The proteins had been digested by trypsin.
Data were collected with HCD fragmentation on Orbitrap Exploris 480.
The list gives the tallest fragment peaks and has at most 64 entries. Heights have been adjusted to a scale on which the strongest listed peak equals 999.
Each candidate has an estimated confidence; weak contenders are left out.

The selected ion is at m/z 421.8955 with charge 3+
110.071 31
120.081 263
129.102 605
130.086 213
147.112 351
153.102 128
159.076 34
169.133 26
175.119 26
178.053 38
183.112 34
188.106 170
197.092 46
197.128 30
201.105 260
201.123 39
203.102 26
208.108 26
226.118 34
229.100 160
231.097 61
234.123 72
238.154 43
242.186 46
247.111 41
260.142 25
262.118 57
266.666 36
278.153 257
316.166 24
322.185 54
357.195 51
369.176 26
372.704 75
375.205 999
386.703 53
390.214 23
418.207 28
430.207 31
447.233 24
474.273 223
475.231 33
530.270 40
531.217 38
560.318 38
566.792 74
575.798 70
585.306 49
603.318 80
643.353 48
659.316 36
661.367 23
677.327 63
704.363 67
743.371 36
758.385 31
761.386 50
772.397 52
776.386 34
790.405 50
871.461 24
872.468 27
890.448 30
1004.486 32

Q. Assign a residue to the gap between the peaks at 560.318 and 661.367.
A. The spacing comes out at 101.049. That corresponds to threonine (T), residue mass 101.048.

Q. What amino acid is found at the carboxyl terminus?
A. It is lysine (K).

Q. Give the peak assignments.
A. {"120.081": "imm(F)", "129.102": "y1-H2O", "130.086": "y1-NH3", "147.112": "y1", "159.076": "int(GT)", "169.133": "int(VP-CO)", "188.106": "y3^2", "197.128": "int(VP)", "201.105": "int(PM-CO)", "203.102": "int(TE-CO)", "229.100": "int(PM)", "231.097": "int(TE)", "234.123": "int(NF-CO)", "242.186": "b2", "260.142": "y2-H2O", "262.118": "int(NF)", "278.153": "y2", "322.185": "b6-H2O^2", "357.195": "y3-H2O", "375.205": "y3", "386.703": "b7-H2O^2", "390.214": "int(KNF)", "447.233": "int(KNFG)", "474.273": "y4", "560.318": "b5", "566.792": "y10-H2O^2", "575.798": "y10^2", "585.306": "y5-H2O", "603.318": "y5", "643.353": "b6-H2O", "661.367": "b6", "704.363": "y6", "743.371": "y7-H2O", "761.386": "y7", "772.397": "b7-H2O", "790.405": "b7", "871.461": "b8-H2O", "872.468": "b8-H2O isotope", "890.448": "y8-H2O", "1004.486": "y9-H2O"}

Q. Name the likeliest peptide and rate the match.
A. IKNFGTEVPMK [0.99]